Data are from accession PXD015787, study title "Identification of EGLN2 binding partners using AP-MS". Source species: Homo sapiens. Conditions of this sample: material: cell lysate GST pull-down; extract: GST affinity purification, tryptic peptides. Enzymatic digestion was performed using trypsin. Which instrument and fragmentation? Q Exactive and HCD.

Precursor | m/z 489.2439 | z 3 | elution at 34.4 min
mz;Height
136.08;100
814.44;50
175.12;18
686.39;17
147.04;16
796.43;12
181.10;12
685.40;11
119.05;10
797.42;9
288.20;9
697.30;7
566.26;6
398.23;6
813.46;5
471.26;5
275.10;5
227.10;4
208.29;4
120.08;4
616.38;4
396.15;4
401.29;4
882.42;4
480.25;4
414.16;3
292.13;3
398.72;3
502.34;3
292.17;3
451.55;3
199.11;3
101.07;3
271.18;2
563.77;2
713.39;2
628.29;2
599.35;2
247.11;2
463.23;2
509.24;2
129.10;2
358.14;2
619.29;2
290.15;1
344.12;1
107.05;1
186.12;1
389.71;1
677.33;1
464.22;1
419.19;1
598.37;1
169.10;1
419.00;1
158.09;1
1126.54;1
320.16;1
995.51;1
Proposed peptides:
1) LPEMLK[Carbamidomethyl]MFEDR (confidence 0.40)
2) something unlisted (confidence 0.60)
Measured neutral mass: 1464.710 Da
Peak assignments: 120.08 -> immonium F, 158.09 -> y1-NH3, 175.12 -> y1, 290.15 -> y2, 419.19 -> y3, 451.55 -> y10+++, 563.77 -> y8++, 566.26 -> y4, 619.29 -> y9-H2O++, 628.29 -> y9++, 697.30 -> y5, 882.42 -> y6, 995.51 -> y7, 1126.54 -> y8